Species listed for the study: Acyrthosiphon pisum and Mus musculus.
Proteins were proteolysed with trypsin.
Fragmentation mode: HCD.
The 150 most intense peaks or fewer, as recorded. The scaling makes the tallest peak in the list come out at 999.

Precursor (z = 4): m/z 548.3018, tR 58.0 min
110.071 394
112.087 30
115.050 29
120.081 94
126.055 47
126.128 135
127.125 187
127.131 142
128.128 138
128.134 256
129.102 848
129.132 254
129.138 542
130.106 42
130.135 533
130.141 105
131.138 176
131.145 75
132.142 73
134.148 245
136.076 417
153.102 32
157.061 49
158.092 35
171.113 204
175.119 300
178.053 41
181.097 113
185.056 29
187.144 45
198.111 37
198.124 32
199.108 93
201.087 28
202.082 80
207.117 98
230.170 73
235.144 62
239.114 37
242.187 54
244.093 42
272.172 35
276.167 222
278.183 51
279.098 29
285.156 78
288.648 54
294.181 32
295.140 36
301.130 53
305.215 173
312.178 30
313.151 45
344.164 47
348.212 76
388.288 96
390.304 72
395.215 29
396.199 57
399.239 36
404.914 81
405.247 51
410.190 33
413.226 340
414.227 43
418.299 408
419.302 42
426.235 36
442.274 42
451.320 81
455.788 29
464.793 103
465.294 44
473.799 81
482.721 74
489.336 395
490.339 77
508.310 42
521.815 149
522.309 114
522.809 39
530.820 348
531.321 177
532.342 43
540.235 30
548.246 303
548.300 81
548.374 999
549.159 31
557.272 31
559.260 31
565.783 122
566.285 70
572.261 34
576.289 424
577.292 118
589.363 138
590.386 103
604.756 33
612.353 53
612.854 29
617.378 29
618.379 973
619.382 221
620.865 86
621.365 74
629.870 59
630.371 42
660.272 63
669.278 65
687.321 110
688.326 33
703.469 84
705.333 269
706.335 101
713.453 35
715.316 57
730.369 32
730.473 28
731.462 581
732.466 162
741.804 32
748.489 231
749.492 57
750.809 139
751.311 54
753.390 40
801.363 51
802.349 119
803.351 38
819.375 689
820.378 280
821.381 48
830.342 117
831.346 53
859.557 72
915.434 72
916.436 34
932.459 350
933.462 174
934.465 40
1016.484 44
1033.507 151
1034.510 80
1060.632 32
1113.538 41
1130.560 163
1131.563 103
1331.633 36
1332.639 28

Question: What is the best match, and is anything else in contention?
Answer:
1. LAELK(tmtpro)SNPTLNEYHTR, 0.99

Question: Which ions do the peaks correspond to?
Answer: 175.119 y1; 276.167 y2; 413.226 y3; 207.117 y3++; 576.289 y4; 288.648 y4++; 705.333 y5; 819.375 y6; 410.190 y6++; 932.459 y7; 1033.507 y8; 1130.560 y9; 565.783 y9++; 1331.633 y11; 859.557 b5; 473.799 b6++; 1060.632 b7; 530.820 b7++; 629.870 b9++; 158.092 y1-NH3; 395.215 y3-H2O; 396.199 y3-NH3; 198.111 y3-H2O++; 559.260 y4-NH3; 687.321 y5-H2O; 344.164 y5-H2O++; 801.363 y6-H2O; 802.349 y6-NH3; 915.434 y7-NH3; 1016.484 y8-NH3; 1113.538 y9-NH3; 557.272 y9-NH3++; 464.793 b6-H2O++; 521.815 b7-H2O++; 522.309 b7-NH3++; 620.865 b9-H2O++; 548.300 precursor++++; 171.113 int. PT-CO; 181.097 int. PT-H2O; 199.108 int. PT; 201.087 int. AE; 202.082 int. SN; 239.114 int. HT; 244.093 int. NE; 295.140 int. NPT-H2O; 301.130 int. YH; 313.151 int. NPT; 426.235 int. NPTL; 110.071 Imm-H; 112.087 Imm-R-NH3; 136.076 Imm-Y; 305.215 whole tag; 126.128 reporter ion; 127.125 reporter ion; 127.131 reporter ion; 128.128 reporter ion; 128.134 reporter ion; 129.132 reporter ion; 129.138 reporter ion; 130.135 reporter ion; 130.141 reporter ion; 131.138 reporter ion; 131.145 reporter ion; 132.142 reporter ion; 134.148 reporter ion; 414.227 y3 13C; 465.294 b6-H2O++ 13C; 522.809 b7-NH3++ 13C; 531.321 b7++ 13C; 566.285 y9++ 13C; 577.292 y4 13C; 621.365 b9-H2O++ 13C; 630.371 b9++ 13C; 688.326 y5-H2O 13C; 706.335 y5 13C; 803.351 y6-NH3 13C; 820.378 y6 13C; 821.381 y6 13C2; 916.436 y7-NH3 13C; 933.462 y7 13C; 934.465 y7 13C2; 1034.510 y8 13C; 1131.563 y9 13C; 1332.639 y11 13C

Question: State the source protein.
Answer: Apolipoprotein A-I (Apoa1, Q00623, Mus musculus), residues 201 to 216.

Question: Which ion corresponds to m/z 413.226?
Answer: m/z 413.226 is identified as y3, representing the last 3 residues (HTR), charge 1+.

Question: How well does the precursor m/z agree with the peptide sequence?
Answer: Against the calculated m/z of 548.3014, the error is +0.7 ppm.